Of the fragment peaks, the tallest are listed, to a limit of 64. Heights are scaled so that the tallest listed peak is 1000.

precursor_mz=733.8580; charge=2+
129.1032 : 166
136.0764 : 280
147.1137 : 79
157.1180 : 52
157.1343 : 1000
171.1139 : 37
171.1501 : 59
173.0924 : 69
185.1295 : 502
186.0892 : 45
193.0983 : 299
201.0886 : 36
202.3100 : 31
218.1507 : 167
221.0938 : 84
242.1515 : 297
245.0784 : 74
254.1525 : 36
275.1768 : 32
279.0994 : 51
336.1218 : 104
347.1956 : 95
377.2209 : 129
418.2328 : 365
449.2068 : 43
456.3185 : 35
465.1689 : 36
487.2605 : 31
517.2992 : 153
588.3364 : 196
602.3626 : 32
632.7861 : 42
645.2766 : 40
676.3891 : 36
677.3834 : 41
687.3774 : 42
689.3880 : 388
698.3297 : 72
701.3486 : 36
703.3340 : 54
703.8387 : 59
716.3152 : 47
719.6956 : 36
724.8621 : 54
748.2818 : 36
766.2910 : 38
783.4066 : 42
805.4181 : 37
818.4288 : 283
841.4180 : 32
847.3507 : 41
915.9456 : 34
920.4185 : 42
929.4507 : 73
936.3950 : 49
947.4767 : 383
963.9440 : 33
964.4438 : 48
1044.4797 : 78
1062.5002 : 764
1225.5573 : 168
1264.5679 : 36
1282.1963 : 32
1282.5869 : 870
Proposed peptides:
1. ALGYDEETAVAEAK: confident
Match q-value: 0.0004
Protein: Glutamate synthase (NADPH/NADH) small chain (SAMN02745219_02206, A0A1M6I5E3)
Measured neutral mass: 1465.701 Da
Cleavage: one end was not made by the enzyme
Stretches of unproven order: none
Fragment assignments:
129.1032 : 166 y1-18
136.0764 : 280 imm(Y)
147.1137 : 79 y1
157.1180 : 52 unassigned
157.1343 : 1000 a2
171.1139 : 37 internal-LG
171.1501 : 59 unassigned
173.0924 : 69 internal-TA
185.1295 : 502 b2
186.0892 : 45 unassigned
193.0983 : 299 internal-GY-28
201.0886 : 36 internal-AE
202.3100 : 31 unassigned
218.1507 : 167 y2
221.0938 : 84 internal-GY
242.1515 : 297 b3
245.0784 : 74 internal-DE
254.1525 : 36 unassigned
275.1768 : 32 unassigned
279.0994 : 51 internal-YD
336.1218 : 104 internal-GYD
347.1956 : 95 y3
377.2209 : 129 unassigned
418.2328 : 365 y4
449.2068 : 43 internal-LGYD
456.3185 : 35 unassigned
465.1689 : 36 unassigned
487.2605 : 31 unassigned
517.2992 : 153 y5
588.3364 : 196 y6
602.3626 : 32 unassigned
632.7861 : 42 y12-18^2
645.2766 : 40 unassigned
676.3891 : 36 unassigned
677.3834 : 41 unassigned
687.3774 : 42 unassigned
689.3880 : 388 y7
698.3297 : 72 y13^2
701.3486 : 36 unassigned
703.3340 : 54 unassigned
703.8387 : 59 unassigned
716.3152 : 47 unassigned
719.6956 : 36 unassigned
724.8621 : 54 p-18^2
748.2818 : 36 unassigned
766.2910 : 38 unassigned
783.4066 : 42 unassigned
805.4181 : 37 unassigned
818.4288 : 283 y8
841.4180 : 32 unassigned
847.3507 : 41 unassigned
915.9456 : 34 unassigned
920.4185 : 42 unassigned
929.4507 : 73 y9-18
936.3950 : 49 unassigned
947.4767 : 383 y9
963.9440 : 33 unassigned
964.4438 : 48 unassigned
1044.4797 : 78 y10-18
1062.5002 : 764 y10
1225.5573 : 168 y11
1264.5679 : 36 y12-18
1282.1963 : 32 unassigned
1282.5869 : 870 y12

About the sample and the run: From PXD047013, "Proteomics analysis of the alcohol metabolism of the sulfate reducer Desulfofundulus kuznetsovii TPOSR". The sample was obtained from Desulfofundulus sp. TPOSR. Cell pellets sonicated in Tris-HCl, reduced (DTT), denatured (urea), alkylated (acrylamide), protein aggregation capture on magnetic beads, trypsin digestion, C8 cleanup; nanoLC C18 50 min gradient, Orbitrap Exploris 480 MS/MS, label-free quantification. Sample details: strain: TPOSR (DSM 110707); genome: GCF_011393055.1; material: cells; treatment: methanol (20 mM) as electron donor; time: mid-exponential phase. The enzyme used for digestion was trypsin. Recorded with HCD fragmentation (instrument: Orbitrap Exploris 480).